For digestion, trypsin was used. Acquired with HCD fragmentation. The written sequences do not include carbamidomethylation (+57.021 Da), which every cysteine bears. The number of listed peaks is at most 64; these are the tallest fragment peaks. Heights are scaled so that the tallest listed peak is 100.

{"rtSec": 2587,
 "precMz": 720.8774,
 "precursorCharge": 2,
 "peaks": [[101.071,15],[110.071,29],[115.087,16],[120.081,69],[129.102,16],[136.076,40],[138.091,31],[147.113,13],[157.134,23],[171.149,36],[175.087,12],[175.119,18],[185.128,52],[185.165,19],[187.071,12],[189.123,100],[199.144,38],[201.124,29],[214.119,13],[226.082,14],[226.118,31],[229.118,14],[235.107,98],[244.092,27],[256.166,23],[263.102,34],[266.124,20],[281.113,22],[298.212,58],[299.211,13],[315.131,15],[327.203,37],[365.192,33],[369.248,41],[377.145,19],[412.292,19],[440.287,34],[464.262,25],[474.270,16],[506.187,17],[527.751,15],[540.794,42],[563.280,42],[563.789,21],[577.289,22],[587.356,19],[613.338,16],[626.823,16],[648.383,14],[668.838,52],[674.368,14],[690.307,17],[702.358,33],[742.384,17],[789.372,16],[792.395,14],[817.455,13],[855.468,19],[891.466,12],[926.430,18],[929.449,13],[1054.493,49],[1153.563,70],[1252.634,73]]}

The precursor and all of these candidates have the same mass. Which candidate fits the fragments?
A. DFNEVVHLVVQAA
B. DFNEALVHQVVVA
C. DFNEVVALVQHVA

DFNEALVHQVVVA, labeled B. Ion types: b and y; matched: 3 for A, 13 for B and 6 for C.

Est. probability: 99%
Peak identities: 101.071: imm Q, 110.071: imm H, 120.081: imm F, 189.123: y2, 235.107: a2, 263.102: b2, 298.212: internal VVV, 315.131: internal NEA, 327.203: internal QVV, 365.192: internal VHQ, 369.248: y4-H2O, 377.145: b3, 464.262: internal VHQV, 506.187: b4, 527.751: b9++, 577.289: b10++, 626.823: b11++, 690.307: b6, 789.372: b7, 926.430: b8, 1054.493: b9, 1153.563: b10, 1252.634: b11